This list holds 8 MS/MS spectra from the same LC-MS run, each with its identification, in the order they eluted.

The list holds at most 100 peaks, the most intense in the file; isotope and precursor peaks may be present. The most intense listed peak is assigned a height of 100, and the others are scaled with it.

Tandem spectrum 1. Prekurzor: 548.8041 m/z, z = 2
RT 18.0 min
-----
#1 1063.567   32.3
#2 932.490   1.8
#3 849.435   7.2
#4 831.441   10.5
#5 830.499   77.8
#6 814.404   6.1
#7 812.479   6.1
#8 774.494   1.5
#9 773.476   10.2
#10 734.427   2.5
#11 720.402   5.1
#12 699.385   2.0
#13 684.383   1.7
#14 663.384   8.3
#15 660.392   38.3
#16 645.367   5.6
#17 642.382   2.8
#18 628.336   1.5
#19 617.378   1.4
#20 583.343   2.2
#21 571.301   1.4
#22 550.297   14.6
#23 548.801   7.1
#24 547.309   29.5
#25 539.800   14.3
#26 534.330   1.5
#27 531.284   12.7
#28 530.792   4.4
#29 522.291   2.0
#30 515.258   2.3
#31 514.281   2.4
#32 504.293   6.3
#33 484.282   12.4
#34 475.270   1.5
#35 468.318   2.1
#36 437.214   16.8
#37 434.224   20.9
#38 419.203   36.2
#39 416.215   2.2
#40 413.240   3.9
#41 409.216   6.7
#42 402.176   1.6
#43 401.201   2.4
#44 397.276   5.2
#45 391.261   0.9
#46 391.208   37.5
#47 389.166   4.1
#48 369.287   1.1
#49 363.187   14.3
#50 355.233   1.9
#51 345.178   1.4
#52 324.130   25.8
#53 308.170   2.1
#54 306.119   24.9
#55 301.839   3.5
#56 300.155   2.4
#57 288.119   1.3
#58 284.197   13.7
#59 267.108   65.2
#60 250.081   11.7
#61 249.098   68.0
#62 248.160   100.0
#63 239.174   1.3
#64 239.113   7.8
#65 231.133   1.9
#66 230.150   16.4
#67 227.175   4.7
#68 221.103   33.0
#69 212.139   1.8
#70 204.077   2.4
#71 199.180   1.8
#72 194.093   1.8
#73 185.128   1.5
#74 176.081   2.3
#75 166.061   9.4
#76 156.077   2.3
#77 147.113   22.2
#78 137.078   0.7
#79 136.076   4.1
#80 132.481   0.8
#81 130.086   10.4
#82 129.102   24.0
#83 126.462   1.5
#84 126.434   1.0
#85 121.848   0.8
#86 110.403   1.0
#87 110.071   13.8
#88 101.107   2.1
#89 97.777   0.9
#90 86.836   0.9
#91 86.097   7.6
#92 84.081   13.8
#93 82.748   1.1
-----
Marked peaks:
mz,ion
147.113,y1
248.160,y2
363.187,y3
434.224,y4
660.392,y6
773.476,y7
830.499,y8
484.282,y9^2
267.108,b2
324.130,b3
437.214,b4
663.384,b6
129.102,y1-18
130.086,y1-17
230.150,y2-18
231.133,y2-17
345.178,y3-18
416.215,y4-18
642.382,y6-18
249.098,b2-18
306.119,b3-18
419.203,b4-18
645.367,b6-18
831.441,b8-18
932.490,b9-18
239.113,a2
409.216,a4
539.800,prec-18^2
548.801,prec^2
185.128,internal-IA
199.180,internal-II-28
227.175,internal-II
284.197,internal-GII
288.119,internal-ADT
300.155,internal-IAD
308.170,internal-HGI
401.201,internal-IADT
413.240,internal-IIAD
84.081,immonium K-17
86.097,immonium L/I
101.107,immonium K
110.071,immonium H
Candidate: EHGIIIADTK
Match probability: 0.99

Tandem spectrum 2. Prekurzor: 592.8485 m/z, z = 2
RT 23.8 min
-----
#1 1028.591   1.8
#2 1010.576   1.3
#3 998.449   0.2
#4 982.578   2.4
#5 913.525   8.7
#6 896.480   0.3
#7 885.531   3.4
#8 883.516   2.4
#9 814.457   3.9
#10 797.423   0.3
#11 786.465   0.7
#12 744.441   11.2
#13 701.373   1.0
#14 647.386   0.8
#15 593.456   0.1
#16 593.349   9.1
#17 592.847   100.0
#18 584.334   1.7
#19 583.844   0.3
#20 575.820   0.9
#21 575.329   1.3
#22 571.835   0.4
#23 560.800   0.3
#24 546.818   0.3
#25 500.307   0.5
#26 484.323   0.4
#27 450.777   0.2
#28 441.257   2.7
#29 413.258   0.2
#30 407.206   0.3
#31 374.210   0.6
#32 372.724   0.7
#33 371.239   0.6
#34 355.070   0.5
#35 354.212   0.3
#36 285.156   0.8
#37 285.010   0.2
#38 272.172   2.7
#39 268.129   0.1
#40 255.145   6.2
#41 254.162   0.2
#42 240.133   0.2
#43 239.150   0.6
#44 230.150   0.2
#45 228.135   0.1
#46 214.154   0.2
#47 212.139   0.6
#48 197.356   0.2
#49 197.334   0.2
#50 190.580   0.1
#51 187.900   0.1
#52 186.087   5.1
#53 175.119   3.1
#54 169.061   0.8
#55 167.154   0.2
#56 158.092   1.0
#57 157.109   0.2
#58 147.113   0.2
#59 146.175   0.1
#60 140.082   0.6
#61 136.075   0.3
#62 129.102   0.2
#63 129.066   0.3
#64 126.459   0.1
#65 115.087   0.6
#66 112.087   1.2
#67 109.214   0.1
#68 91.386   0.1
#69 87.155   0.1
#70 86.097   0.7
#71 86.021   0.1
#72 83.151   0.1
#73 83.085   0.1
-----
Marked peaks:
mz,ion
175.119,y1
272.172,y2
371.239,y3
484.323,y4
647.386,y5
744.441,y6
372.724,y6^2
450.777,y7^2
500.307,y8^2
186.087,b2
285.156,b3
441.257,b4
701.373,b6
814.457,b7
913.525,b8
1010.576,b9
157.109,y1-18
254.162,y2-18
255.145,y2-17
354.212,y3-17
883.516,y7-17
982.578,y8-17
169.061,b2-17
268.129,b3-17
797.423,b7-17
158.092,a2
786.465,a7
885.531,a8
583.844,prec-18^2
584.334,prec-17^2
592.847,prec^2
228.135,internal-QV
374.210,internal-PYL
86.097,immonium L/I
112.087,immonium R-17
136.075,immonium Y
593.349,prec^2 isotope
Candidate: GQVRPYLVPR
Match probability: 0.99

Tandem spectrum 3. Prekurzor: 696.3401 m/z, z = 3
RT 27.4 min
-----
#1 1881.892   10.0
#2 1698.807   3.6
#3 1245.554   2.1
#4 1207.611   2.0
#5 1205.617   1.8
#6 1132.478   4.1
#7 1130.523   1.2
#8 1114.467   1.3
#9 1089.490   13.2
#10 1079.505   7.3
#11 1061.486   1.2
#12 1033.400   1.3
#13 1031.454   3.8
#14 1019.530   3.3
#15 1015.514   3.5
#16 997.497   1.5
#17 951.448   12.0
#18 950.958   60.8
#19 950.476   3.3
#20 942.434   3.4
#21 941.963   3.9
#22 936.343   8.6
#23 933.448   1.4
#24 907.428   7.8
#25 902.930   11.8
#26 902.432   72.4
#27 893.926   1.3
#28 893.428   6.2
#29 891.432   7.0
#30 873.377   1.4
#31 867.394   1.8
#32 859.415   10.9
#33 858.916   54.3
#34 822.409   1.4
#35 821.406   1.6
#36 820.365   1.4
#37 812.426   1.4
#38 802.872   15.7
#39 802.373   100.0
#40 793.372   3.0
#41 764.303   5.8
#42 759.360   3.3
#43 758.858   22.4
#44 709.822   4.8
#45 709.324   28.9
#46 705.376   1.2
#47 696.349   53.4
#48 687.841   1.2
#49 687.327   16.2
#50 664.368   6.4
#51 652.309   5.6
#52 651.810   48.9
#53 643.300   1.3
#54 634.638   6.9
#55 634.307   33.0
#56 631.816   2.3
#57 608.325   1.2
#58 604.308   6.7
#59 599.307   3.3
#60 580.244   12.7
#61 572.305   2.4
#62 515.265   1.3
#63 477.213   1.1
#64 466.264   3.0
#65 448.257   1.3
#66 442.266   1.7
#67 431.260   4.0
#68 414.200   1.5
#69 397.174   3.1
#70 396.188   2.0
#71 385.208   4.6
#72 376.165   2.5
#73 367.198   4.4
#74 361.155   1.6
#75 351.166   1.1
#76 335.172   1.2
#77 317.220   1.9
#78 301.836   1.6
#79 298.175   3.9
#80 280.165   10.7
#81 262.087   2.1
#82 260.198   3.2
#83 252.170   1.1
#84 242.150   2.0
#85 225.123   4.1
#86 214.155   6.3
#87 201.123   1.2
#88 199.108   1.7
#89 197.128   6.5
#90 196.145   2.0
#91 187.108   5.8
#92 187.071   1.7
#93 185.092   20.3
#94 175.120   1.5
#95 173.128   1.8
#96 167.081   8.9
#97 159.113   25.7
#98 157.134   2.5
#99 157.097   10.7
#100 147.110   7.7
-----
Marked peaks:
mz,ion
175.120,y1
1089.490,y11
651.810,y13^2
709.324,y14^2
758.858,y15^2
802.373,y16^2
858.916,y17^2
902.432,y18^2
950.958,y19^2
634.307,y19^3
187.108,b2
643.300,y13-17^2
793.372,y16-18^2
1698.807,y17-18
893.428,y18-18^2
466.264,b5-18
159.113,a2
157.097,internal-PS-28
167.081,internal-PS-18
173.128,internal-SI-28
185.092,internal-PS
187.071,internal-GE
197.128,internal-VP
201.123,internal-SI
280.165,internal-PSI-18
298.175,internal-PSI
385.208,internal-PSIS
414.200,internal-PATGS
599.307,internal-PSISVD
634.638,y19^3 isotope
652.309,y13^2 isotope
709.822,y14^2 isotope
759.360,y15^2 isotope
802.872,y16^2 isotope
859.415,y17^2 isotope
893.926,y18-18^2 isotope
902.930,y18^2 isotope
Candidate: SVPSISVDGRPATGSNGENSR
Match probability: 0.99

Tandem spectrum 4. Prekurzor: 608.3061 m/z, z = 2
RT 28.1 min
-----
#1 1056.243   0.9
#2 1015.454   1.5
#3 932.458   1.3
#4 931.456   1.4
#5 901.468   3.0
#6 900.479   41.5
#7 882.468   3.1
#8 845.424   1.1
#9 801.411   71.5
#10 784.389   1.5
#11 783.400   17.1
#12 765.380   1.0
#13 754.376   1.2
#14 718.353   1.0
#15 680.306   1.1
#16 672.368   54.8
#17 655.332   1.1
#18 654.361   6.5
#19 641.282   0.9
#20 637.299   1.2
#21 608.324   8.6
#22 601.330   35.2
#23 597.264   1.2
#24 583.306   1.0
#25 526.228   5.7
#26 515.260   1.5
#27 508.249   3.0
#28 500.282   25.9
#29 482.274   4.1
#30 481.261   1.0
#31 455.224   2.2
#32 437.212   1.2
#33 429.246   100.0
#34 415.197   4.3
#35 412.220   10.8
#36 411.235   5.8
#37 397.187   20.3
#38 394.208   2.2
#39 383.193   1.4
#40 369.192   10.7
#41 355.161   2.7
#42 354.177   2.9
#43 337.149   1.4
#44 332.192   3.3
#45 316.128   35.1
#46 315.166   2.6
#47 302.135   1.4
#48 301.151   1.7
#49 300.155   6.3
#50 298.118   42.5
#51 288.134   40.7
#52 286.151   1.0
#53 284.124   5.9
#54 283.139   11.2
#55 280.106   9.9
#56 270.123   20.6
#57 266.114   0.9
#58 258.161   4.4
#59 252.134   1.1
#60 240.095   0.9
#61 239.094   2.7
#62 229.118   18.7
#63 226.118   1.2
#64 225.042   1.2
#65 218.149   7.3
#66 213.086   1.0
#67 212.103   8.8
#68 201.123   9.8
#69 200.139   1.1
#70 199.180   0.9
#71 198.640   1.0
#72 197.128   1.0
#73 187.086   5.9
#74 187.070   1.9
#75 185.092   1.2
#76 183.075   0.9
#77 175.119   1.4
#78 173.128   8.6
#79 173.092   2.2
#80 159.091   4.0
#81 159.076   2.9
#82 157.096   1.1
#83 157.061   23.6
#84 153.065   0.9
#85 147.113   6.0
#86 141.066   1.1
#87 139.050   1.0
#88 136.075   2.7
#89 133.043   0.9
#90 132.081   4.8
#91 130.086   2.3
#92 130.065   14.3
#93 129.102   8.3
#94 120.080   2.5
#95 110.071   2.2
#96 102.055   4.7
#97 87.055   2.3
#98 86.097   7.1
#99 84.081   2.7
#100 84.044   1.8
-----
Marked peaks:
mz,ion
147.113,y1
218.149,y2
332.192,y3
429.246,y4
500.282,y5
601.330,y6
672.368,y7
801.411,y8
900.479,y9
316.128,b2
415.197,b3
129.102,y1-18
130.086,y1-17
200.139,y2-18
201.123,y2-17
315.166,y3-17
411.235,y4-18
412.220,y4-17
654.361,y7-18
783.400,y8-18
784.389,y8-17
882.468,y9-18
298.118,b2-18
397.187,b3-18
526.228,b4-18
597.264,b5-18
102.055,a1
288.134,a2
173.092,internal-AT
212.103,internal-PN
229.118,internal-VE
283.139,internal-APN
284.124,internal-EAT-18
300.155,internal-VEA
302.135,internal-EAT
354.177,internal-APNA
84.044,immonium E-18
84.081,immonium K-17
87.055,immonium N
159.091,immonium W
Candidate: EWVEATAPNAK
Match probability: 0.99

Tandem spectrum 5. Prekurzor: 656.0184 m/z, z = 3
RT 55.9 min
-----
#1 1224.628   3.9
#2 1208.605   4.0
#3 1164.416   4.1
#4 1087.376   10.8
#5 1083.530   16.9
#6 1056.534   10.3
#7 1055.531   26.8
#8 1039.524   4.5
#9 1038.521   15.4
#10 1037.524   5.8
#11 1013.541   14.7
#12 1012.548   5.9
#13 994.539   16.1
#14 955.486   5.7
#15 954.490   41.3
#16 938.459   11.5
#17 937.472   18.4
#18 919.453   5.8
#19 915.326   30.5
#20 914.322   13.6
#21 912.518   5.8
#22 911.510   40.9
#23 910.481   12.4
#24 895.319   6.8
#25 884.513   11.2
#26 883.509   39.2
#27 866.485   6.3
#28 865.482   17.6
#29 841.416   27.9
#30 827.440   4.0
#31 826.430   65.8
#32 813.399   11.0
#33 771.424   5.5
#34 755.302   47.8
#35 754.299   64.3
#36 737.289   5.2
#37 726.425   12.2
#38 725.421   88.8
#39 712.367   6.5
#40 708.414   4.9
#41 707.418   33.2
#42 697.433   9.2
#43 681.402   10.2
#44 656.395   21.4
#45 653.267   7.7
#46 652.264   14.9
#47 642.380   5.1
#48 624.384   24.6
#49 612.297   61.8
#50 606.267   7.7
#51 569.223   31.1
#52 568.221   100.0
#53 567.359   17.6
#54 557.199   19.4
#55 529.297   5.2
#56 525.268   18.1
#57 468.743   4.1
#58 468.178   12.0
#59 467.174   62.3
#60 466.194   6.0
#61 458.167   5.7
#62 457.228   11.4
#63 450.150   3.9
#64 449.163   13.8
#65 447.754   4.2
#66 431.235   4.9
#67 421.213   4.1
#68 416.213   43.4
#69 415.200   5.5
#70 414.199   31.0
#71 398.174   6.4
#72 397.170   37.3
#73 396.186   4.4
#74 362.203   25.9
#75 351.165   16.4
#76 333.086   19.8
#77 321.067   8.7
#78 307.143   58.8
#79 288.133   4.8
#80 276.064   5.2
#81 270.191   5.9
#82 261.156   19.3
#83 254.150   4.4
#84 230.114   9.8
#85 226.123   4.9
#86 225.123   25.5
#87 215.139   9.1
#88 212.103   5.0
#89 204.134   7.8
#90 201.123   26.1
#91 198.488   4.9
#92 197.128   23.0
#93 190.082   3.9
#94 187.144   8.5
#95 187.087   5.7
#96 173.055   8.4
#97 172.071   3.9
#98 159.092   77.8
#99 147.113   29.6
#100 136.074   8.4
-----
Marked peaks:
mz,ion
147.113,y1
261.156,y2
362.203,y3
525.268,y4
612.297,y5
826.430,y7
954.490,y8
1055.531,y9
270.191,b2
567.359,b5
624.384,b6
725.421,b7
911.510,b8
1012.548,b9
910.481,b16^2
937.472,y8-17
468.743,y8-18^2
1037.524,y9-18
1038.521,y9-17
707.418,b7-18
447.754,b8-17^2
994.539,b9-18
1224.628,b11-17
697.433,a7
883.509,a8
187.144,internal-TL-28
197.128,internal-TL-18
201.123,internal-LS
212.103,internal-TQ-18
215.139,internal-TL
230.114,internal-TQ
288.133,internal-TW
466.194,internal-SYTN
136.074,immonium Y
159.092,immonium W
726.425,b7 isotope
827.440,y7 isotope
884.513,a8 isotope
912.518,b8 isotope
955.486,y8 isotope
1039.524,y9-17 isotope
1056.534,y9 isotope
Candidate: IRSPLGTWTQTLSYTNK
Match probability: 0.99

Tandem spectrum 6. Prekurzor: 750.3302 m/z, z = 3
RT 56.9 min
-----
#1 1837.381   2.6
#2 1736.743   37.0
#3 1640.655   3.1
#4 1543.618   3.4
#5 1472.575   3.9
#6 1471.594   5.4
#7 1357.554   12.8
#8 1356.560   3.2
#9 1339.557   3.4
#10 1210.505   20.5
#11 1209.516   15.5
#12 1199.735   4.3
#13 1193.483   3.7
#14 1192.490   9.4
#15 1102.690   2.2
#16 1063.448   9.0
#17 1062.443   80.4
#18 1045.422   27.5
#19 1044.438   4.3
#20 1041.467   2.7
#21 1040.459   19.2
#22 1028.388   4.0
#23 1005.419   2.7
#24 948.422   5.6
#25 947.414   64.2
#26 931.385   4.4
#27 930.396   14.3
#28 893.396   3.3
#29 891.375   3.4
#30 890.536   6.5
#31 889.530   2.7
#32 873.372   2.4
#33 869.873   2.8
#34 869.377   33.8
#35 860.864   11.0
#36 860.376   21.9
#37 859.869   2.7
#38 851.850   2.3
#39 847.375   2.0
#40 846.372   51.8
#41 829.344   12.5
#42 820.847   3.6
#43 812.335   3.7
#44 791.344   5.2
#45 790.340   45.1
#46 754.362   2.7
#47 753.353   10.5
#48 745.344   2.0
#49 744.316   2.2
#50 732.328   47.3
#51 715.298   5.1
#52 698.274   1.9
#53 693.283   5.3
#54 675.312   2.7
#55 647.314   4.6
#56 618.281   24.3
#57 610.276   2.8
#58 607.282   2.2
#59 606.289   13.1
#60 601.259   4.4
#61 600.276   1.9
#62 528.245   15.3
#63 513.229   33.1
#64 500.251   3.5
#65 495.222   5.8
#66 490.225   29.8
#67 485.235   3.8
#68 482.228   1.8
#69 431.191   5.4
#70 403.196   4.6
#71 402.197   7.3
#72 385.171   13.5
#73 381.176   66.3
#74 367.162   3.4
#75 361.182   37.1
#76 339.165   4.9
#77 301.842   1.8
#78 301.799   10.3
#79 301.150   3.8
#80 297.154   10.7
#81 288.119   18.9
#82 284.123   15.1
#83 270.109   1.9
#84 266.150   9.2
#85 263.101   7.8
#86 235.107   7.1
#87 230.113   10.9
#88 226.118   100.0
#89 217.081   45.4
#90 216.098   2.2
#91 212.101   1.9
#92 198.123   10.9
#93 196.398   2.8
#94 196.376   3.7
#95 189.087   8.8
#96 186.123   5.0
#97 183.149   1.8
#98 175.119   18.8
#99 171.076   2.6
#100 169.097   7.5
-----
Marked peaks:
mz,ion
175.119,y1
361.182,y3
490.225,y4
618.281,y5
732.328,y6
846.372,y7
947.414,y8
1062.443,y9
1209.516,y10
1356.560,y11
1471.594,y12
1736.743,y15
217.081,b2
288.119,b3
385.171,b4
513.229,b5
610.276,b6
893.396,b9
1040.459,b10
600.276,y5-18
601.259,y5-17
715.298,y6-17
829.344,y7-17
930.396,y8-17
1044.438,y9-18
1045.422,y9-17
1192.490,y10-17
1339.557,y11-17
859.869,y15-18^2
270.109,b3-18
367.162,b4-18
495.222,b5-18
189.087,a2
485.235,a5
744.316,prec-18^3
169.097,internal-AP
198.123,internal-PQ-28
216.098,internal-TN
226.118,internal-PQ
235.107,internal-DF-28
263.101,internal-DF
266.150,internal-PPA
284.123,internal-DAP
297.154,internal-APQ
381.176,internal-PPAD
431.191,internal-PADF
528.245,internal-PPADF
606.289,internal-PQPPAD
675.312,internal-PPADFF
693.283,internal-PADFFD
847.375,y7 isotope
948.422,y8 isotope
1041.467,b10 isotope
1063.448,y9 isotope
1193.483,y10-17 isotope
Candidate: TDAPQPPADFFDTNNQEGER
Match probability: 0.99

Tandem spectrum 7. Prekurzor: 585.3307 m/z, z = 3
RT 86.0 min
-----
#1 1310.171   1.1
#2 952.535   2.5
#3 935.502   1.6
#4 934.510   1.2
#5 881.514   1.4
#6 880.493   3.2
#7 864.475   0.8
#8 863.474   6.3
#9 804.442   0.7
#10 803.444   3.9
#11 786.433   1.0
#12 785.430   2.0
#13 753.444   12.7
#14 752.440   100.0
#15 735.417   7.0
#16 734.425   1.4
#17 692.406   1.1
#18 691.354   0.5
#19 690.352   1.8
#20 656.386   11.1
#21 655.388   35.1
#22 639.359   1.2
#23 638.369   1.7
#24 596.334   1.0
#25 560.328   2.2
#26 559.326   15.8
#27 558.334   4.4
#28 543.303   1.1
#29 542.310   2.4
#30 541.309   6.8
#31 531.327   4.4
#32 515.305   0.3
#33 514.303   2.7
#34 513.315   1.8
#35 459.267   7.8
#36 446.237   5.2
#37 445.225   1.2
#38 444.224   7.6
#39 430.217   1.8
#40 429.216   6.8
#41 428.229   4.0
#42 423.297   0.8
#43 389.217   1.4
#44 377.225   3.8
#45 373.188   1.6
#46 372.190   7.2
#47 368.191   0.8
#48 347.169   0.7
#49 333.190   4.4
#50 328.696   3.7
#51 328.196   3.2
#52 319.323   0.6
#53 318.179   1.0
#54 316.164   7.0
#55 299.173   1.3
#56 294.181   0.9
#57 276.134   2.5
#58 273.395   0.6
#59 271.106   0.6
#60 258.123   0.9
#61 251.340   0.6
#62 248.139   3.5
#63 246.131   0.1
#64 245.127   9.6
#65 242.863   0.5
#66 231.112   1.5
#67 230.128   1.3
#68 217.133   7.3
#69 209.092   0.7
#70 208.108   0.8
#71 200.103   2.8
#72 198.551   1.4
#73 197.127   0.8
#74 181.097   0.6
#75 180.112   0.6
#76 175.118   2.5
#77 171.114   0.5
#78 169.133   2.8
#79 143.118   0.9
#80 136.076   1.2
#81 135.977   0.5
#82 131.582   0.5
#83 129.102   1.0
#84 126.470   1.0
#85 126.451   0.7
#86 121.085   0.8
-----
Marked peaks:
mz,ion
175.118,y1
459.267,y4
558.334,y5
655.388,y6
328.196,y6^2
752.440,y7
880.493,y8
276.134,b2
389.217,b3
446.237,b4
559.326,b5
803.444,b7
735.417,y7-17
863.474,y8-17
934.510,y9-17
258.123,b2-18
372.190,b3-17
428.229,b4-18
429.216,b4-17
541.309,b5-18
638.369,b6-18
785.430,b7-18
248.139,a2
531.327,a5
143.118,internal-LG-28
169.133,internal-PV-28
171.114,internal-LG
197.127,internal-PV
200.103,internal-AQ
217.133,internal-PF-28
245.127,internal-PF
294.181,internal-PPV
316.164,internal-PFA
318.179,internal-FLG
347.169,internal-FAQ
368.191,internal-PVGN
444.224,internal-PFAQ
246.131,internal-PF isotope
430.217,b4-17 isotope
445.225,internal-PFAQ isotope
542.310,b5-18 isotope
560.328,b5 isotope
656.386,y6 isotope
753.444,y7 isotope
786.433,b7-18 isotope
804.442,b7 isotope
864.475,y8-17 isotope
Candidate: QFLGIPFAQPPVGNLR
Match probability: 0.99

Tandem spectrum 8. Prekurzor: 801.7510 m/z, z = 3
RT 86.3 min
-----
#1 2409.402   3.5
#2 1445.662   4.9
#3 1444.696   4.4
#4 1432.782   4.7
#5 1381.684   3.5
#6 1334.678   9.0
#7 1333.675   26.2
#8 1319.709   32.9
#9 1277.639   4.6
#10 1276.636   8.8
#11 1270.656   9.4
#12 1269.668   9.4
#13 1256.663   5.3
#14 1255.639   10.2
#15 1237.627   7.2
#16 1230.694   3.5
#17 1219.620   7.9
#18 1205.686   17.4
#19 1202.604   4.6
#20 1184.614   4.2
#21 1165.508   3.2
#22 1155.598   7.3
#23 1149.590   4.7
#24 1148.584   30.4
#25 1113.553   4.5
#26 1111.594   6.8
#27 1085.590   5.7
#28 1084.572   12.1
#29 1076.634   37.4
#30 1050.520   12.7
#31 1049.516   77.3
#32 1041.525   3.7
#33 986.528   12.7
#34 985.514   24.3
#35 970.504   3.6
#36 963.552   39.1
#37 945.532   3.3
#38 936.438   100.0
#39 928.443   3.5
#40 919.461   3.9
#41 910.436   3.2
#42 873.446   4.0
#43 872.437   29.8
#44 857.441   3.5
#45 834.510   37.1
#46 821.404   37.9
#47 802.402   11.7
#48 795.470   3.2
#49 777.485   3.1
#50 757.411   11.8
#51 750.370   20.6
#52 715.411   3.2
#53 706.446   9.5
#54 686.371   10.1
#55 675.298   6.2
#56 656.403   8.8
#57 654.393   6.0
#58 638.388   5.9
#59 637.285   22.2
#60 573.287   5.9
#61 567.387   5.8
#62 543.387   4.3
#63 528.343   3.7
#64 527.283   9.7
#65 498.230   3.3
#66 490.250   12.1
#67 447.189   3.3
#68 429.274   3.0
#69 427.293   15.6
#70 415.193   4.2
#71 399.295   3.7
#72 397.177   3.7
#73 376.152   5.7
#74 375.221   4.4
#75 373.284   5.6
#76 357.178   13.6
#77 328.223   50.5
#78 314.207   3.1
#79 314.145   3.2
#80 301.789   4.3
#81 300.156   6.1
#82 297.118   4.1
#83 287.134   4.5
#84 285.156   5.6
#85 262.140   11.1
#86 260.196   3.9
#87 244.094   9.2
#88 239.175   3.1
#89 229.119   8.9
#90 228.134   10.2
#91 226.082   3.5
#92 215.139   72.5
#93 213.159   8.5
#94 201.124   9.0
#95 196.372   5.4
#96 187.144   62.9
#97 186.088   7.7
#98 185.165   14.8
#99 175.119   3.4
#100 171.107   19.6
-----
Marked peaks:
mz,ion
262.140,y2
375.221,y3
490.250,y4
637.285,y5
750.370,y6
821.404,y7
936.438,y8
1049.516,y9
1148.584,y10
1219.620,y11
1276.636,y12
1333.675,y13
215.139,b2
328.223,b3
427.293,b4
528.343,b5
656.403,b7
1184.614,b13
573.287,y5-64
686.371,y6-64
757.411,y7-64
872.437,y8-64
985.514,y9-64
1202.604,y11-17
1269.668,y13-64
1444.696,y14-17
638.388,b7-18
187.144,a2
399.295,a4
185.165,internal-LV-28
186.088,internal-GQ
201.124,internal-VT
213.159,internal-LV
228.134,internal-GAV
229.119,internal-ID
285.156,internal-GGAV
287.134,internal-TGQ
300.156,internal-IDA
314.145,internal-GQQ
314.207,internal-LVT
376.152,internal-LM(ox)D
415.193,internal-TGQQ
447.189,internal-DALM(ox)
873.446,y8-64 isotope
1050.520,y9 isotope
1149.590,y10 isotope
1277.639,y12 isotope
1334.678,y13 isotope
Candidate: TILVTGATGQQGGAVIDALM(ox)DLDK
Match probability: 0.99
Looks chimeric with: AVINELEGAYGLLIK [z=2] - y2 260.196, b5 527.283, y5 543.387, y6 706.446, y7 777.485, y8 834.510, y9 963.552, y10 1076.634

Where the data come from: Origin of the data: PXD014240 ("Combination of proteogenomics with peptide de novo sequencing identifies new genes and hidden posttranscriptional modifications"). Source organism: Sordaria macrospora. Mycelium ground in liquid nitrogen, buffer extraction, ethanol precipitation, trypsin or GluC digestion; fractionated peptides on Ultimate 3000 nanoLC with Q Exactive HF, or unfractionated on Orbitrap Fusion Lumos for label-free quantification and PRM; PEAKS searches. Proteins were proteolysed with trypsin.